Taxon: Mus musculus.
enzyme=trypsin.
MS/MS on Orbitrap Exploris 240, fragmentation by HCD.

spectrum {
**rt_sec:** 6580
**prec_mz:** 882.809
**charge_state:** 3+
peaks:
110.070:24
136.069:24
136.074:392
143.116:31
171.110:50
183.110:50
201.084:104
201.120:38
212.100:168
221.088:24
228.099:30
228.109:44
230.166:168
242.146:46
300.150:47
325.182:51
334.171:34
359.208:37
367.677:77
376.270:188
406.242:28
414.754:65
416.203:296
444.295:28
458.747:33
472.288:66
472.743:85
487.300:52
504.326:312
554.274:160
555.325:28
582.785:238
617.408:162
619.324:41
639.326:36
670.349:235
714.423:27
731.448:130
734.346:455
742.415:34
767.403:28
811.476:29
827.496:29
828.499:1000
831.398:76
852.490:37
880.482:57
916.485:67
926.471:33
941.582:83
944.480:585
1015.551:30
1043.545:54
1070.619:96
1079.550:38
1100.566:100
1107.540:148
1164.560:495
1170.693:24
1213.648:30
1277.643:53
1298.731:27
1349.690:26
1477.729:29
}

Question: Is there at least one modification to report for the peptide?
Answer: Yes, the peptide is modified: a TMT 6/10/11-plex tag on the N-terminus, oxidation on M3 and a TMT 6/10/11-plex tag on K19.

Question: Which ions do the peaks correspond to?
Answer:
m/z 376.270: y1 +K[TMT6plex]
m/z 504.326: y2 +Q
m/z 617.408: y3 +I
m/z 731.448: y4 +N
m/z 828.499: y5 +P
m/z 414.754: y5++
m/z 941.582: y6 +I
m/z 1070.619: y7 +E
m/z 1298.731: y9 +EV
m/z 359.208: b1 +[TMT6plex]-E
m/z 472.288: b2 +I
m/z 619.324: b3 +M[Oxidation]
m/z 734.346: b4 +D
m/z 831.398: b5 +P
m/z 944.480: b6 +L
m/z 1107.540: b7 +Y
m/z 1164.560: b8 +G
m/z 1277.643: b9 +I
m/z 1477.729: b11 +AE
m/z 487.300: y2-NH3
m/z 714.423: y4-NH3
m/z 811.476: y5-NH3
m/z 406.242: y5-NH3++
m/z 1079.550: y17-NH3++
m/z 555.325: b3-CH4SO
m/z 670.349: b4-CH4SO
m/z 767.403: b5-CH4SO
m/z 880.482: b6-CH4SO
m/z 926.471: b6-H2O
m/z 1043.545: b7-CH4SO
m/z 1100.566: b8-CH4SO
m/z 1213.648: b9-CH4SO
m/z 444.295: a2
m/z 916.485: a6
m/z 143.116: GI-CO internal
m/z 171.110: GI internal
m/z 201.084: AE internal
m/z 212.100: PN internal
m/z 221.088: YG internal
m/z 242.146: IQ internal
m/z 300.150: AEV internal
m/z 325.182: IPN internal
m/z 334.171: LYG internal
m/z 136.074: immonium Y
m/z 230.166: cleaved tag

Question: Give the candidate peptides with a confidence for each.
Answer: [TMT6plex]-EIM[Oxidation]DPLYGIAEVEIPNIQK[TMT6plex], confident

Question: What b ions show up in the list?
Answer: b1, b2, b3, b4, b5, b6, b7, b8, b9 and b11.

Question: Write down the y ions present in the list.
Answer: y1, y2, y3, y4, y5, y6, y7 and y9.

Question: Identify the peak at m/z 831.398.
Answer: m/z 831.398 represents b5, namely the first 5 residues (EIMDP), charge 1+.